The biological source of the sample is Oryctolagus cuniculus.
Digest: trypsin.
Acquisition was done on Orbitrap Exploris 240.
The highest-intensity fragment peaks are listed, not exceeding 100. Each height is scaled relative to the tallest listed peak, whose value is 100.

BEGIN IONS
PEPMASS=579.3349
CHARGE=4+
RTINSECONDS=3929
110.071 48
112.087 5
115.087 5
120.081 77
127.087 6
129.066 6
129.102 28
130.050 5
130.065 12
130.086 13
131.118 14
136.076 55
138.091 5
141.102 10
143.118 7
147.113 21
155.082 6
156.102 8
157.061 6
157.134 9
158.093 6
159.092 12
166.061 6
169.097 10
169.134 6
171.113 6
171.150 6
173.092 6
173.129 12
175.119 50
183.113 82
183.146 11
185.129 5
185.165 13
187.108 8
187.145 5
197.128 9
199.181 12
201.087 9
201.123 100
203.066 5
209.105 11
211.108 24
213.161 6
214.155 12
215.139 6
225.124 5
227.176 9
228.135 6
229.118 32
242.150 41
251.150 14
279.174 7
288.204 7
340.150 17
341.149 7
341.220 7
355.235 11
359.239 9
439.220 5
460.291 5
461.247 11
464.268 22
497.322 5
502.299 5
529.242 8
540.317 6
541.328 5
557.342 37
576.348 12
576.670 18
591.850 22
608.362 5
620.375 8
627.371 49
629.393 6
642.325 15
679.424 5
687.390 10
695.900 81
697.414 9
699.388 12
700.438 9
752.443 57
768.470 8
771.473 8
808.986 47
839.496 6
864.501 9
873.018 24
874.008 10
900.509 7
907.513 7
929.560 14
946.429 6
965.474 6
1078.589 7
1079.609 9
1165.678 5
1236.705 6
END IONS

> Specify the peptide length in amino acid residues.
20 residues long.

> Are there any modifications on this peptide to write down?
No reportable modification.

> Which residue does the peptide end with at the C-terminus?
R (arginine).

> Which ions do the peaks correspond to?
175.119 → y1 +R
288.204 → y2 +L
359.239 → y3 +A
699.388 → y6 +PNE
541.328 → y9++ +IIR
591.850 → y10++ +T
627.371 → y11++ +A
695.900 → y12++ +H
464.268 → y12+++
752.443 → y13++ +I
808.986 → y14++ +I
873.018 → y15++ +Q
929.560 → y16++ +L
229.118 → b2 +EV
158.093 → y1-NH3
1165.678 → y10-NH3
1236.705 → y11-NH3
687.390 → y12-NH3++
864.501 → y15-NH3++
211.108 → b2-H2O
340.150 → b3-H2O
439.220 → b4-H2O
907.513 → b8-NH3
201.123 → a2
155.082 → int. AT-H2O
157.134 → int. AL-CO
173.092 → int. AT
185.129 → int. AL
185.165 → int. VL-CO
187.145 → int. TI-CO
197.128 → int. TI-H2O
199.181 → int. II-CO
201.087 → int. EA
209.105 → int. HA
213.161 → int. VL
214.155 → int. LQ-CO
215.139 → int. TI
227.176 → int. II
242.150 → int. LQ
251.150 → int. IH
341.220 → int. VLQ
355.235 → int. LQI
110.071 → imm. H
112.087 → imm. R-NH3

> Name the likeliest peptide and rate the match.
1. EVEVLQIIHATIIRPNEALR: 0.99
Another precursor seems to contribute: DYLHLPPEIVPATLR, 3+, precursor 578.66. Ions: y4 460.291, b4 529.242, y5 557.342, b5 642.325, b8 965.474